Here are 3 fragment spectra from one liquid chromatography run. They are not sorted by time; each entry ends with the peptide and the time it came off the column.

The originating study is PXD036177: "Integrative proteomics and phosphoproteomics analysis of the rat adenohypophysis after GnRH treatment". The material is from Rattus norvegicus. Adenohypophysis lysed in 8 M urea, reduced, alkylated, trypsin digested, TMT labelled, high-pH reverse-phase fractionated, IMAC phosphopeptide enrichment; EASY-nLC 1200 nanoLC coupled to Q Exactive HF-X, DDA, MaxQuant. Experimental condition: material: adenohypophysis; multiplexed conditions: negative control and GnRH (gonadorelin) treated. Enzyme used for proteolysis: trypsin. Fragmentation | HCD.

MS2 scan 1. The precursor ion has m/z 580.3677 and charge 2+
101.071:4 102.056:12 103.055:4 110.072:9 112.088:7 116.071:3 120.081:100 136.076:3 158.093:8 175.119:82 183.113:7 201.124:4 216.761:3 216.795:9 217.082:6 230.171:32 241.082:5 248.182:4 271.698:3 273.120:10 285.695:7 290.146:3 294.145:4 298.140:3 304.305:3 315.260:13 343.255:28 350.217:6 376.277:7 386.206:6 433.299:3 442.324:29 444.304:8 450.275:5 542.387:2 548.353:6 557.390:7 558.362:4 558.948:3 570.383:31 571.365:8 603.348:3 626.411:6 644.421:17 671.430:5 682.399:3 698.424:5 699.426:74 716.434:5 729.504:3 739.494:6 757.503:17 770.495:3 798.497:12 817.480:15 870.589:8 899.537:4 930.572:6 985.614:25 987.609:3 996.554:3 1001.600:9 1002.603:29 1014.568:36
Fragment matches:
175.119 → y1 +R
290.146 → y2 +D
603.348 → y5 +SIL
716.434 → y6 +L
817.480 → y7 +T
343.255 → b1 +[TMT6plex]-L
444.304 → b2 +T
557.390 → b3 +L
644.421 → b4 +S
757.503 → b5 +I
870.589 → b6 +L
985.614 → b7 +D
158.093 → y1-NH3
273.120 → y2-NH3
386.206 → y3-NH3
698.424 → y6-H2O
626.411 → b4-H2O
739.494 → b5-H2O
315.260 → a1
571.365 → precursor-H2O^2+
112.088 → immonium R-NH3
230.171 → intact tag
Candidate: [TMT6plex]-LTLSILDR
Conf.: firm, 99%
Recorded at 47.3 min

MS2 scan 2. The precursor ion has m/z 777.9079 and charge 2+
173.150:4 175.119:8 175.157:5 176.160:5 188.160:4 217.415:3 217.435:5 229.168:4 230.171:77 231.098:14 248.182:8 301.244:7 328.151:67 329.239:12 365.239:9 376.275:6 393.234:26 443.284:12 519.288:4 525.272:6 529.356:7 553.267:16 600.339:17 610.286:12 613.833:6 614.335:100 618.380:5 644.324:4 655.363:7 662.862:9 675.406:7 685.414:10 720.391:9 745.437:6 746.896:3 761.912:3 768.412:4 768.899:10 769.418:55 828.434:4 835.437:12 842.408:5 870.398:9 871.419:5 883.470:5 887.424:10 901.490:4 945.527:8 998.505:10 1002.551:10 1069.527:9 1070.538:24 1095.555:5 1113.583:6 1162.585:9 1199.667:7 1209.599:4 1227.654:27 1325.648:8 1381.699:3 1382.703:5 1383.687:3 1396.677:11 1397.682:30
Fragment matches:
231.098 → y2 +PD
328.151 → y3 +P
685.414 → y4 +K[TMT6plex]
945.527 → y6 +PY
1002.551 → y7 +G
1162.585 → y8 +C[Carbamidomethyl]
393.234 → b1 +[TMT6plex]-Y
553.267 → b2 +C[Carbamidomethyl]
610.286 → b3 +G
870.398 → b5 +PY
1227.654 → b6 +K[TMT6plex]
614.335 → b6^2+
662.862 → b7^2+ +P
365.239 → a1
525.272 → a2
842.408 → a5
1199.667 → a6
768.899 → precursor-H2O^2+
618.380 → int(PYK[TMT6plex])
675.406 → int(GPYK[TMT6plex])
230.171 → intact tag
Candidate: [TMT6plex]-YC[Carbamidomethyl]GPYK[TMT6plex]PPD
Conf.: firm, 99%
Recorded at 29.9 min

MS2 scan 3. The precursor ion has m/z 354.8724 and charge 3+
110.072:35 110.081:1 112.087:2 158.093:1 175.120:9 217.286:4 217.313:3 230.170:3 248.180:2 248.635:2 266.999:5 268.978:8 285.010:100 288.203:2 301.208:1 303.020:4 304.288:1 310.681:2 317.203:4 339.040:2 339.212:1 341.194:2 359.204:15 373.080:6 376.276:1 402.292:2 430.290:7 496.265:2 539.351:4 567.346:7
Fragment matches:
175.120 → y1 +R
359.204 → y3 +PS
496.265 → y4 +H
248.635 → y4^2+
317.203 → b1 +[TMT6plex]-S
430.290 → b2 +L
567.346 → b3 +H
158.093 → y1-NH3
341.194 → y3-H2O
402.292 → a2
539.351 → a3
110.072 → immonium H
112.087 → immonium R-NH3
230.170 → intact tag
Candidate: [TMT6plex]-SLHHPSR
Conf.: firm, 98%
Recorded at 5.2 min